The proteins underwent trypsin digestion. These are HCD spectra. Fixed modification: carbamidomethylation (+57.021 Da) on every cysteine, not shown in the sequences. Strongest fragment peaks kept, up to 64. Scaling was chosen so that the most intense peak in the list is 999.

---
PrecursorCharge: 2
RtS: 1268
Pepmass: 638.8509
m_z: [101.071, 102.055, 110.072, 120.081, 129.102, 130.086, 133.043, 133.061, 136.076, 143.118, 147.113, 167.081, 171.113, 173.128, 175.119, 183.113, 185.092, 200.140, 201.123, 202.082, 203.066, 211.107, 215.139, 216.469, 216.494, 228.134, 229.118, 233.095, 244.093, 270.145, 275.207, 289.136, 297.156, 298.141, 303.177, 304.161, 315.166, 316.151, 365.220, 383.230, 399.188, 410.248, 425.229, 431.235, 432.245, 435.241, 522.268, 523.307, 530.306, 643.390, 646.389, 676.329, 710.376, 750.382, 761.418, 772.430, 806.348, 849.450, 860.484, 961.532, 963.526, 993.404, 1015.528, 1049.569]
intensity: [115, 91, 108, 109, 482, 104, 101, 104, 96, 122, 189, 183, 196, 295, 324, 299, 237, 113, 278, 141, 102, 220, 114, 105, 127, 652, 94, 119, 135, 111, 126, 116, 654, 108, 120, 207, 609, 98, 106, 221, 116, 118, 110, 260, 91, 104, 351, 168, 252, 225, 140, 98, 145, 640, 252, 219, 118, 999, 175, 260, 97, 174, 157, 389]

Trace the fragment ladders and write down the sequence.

Taking the precursor at m/z 638.8509 with its charge of 2+, we get a neutral mass of 1275.687 Da.

Take water plus a proton (19.018) as the start and read the y series from the C-terminus:
y1 147.113: +128.095 = K
y2 275.207: +128.094 = K
y3 435.241: +160.034 = C(+57.02)
y4 522.268: +87.027 = S
y6 750.382: +228.114 = maybe D + L/I, or E + V; order not shown
y7 849.450: +99.068 = V
y9 1049.569: +200.119 = maybe L/I + S, or T + V; order not shown
Remaining mass between the last y ion and MH+: 227.13 = maybe A + R, or L/I + N, or Q + V; order not shown

Start at 1.007 (a proton) and follow the b series from the N-terminus:
b2 228.134: +227.127 = maybe A + R, or L/I + N, or Q + V; order not shown
b3 315.166: +87.032 = S

The complement of y 849.450 lies 113.09 from b 315.166: L/I

That gives (227.127 Da)SLV(228.114 Da)SCKK; these steps do not settle the rest. I and L are not distinguished.

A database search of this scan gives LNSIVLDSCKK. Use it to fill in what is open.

- LN: calculated 227.127, observed 227.127
- LD: calculated 228.111, observed 228.114
Total: 1275.686 Da calculated, 1275.687 Da from the precursor.

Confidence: 99%
Ions assigned: 849.450 is y7, 297.156 is b3-H2O, 228.134 is b2, 750.382 is y6, 315.166 is b3, 129.102 is y1-H2O, 1049.569 is y9, 522.268 is y4, 183.113 is SI-H2O internal, 173.128 is SI-CO internal, 201.123 is SI internal, 211.107 is b2-NH3, 147.113 is y1, 202.082 is NS internal, 275.207 is y2, 200.140 is a2, 425.229 is y7 2+, 298.141 is b3-NH3, 130.086 is y1-NH3, 435.241 is y3, 203.066 is DS internal, 133.043 is immonium C(cam), 316.151 is LDS internal, 229.118 is LD internal